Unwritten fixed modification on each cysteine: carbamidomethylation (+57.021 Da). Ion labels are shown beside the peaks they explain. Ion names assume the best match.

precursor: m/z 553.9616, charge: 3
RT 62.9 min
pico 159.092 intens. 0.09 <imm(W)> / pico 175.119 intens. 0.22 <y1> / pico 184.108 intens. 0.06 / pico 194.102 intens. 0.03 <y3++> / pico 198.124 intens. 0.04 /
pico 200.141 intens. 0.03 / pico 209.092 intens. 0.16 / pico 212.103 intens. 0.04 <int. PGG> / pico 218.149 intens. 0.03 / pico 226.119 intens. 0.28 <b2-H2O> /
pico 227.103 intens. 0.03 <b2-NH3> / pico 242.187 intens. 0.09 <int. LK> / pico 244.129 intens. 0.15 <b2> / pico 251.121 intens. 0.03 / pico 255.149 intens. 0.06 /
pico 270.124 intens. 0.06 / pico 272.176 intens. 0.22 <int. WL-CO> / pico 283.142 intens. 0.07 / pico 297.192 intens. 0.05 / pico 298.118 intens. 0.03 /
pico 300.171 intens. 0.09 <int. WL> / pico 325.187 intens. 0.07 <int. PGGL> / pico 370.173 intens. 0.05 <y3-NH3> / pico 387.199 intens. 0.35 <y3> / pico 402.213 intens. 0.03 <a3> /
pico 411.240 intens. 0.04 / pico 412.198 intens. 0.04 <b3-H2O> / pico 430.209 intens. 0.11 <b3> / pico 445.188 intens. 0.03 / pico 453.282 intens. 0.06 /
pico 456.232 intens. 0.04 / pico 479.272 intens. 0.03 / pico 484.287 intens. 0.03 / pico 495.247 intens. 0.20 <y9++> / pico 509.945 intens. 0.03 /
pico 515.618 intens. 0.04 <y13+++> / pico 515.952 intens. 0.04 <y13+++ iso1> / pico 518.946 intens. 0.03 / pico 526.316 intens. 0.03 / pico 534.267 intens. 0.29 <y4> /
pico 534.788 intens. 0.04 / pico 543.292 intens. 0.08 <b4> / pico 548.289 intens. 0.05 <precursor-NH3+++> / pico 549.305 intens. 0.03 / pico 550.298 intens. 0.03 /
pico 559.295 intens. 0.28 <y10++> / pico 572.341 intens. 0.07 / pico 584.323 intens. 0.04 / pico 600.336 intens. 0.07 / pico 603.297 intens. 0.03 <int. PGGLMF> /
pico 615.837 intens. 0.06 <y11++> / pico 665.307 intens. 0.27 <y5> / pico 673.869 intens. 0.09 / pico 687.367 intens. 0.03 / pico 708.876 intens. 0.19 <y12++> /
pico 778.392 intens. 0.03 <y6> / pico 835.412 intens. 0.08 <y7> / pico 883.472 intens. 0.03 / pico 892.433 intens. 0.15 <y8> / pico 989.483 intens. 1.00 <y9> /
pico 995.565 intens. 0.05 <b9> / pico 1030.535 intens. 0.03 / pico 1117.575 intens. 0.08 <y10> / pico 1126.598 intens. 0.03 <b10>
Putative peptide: DKWLKPGGLMFPDR, 0.99
Mods: none; Theoretical neutral mass: 1658.8603 Da; Error: +1.6 ppm; Share of listed intensity explained: 78%; Bonds covered: 12 of 13; Taxon: Mus musculus; Order taken from the database: P12-D13

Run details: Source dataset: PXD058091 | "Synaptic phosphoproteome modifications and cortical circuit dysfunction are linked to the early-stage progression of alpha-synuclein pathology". The biological material was derived from Mus musculus. Mice were injected in the cortex or striatum with mouse alpha-synuclein preformed fibrils (PFFs) or monomeric alpha-synuclein as control to model early synucleinopathy. Phosphoproteomics of sensorimotor cortex homogenates 3 months post-injection compares PFF- versus monomer-injected animals for each injection site. Recorded for this sample: strain: C57; material: sensorimotor cortex homogenate; treatment: alpha-synuclein preformed fibrils; time: 3 months post-injection; extract: phosphopeptide enrichment (PolyMAC). Enzyme used for proteolysis: trypsin. Measured on Orbitrap Fusion Lumos (HCD).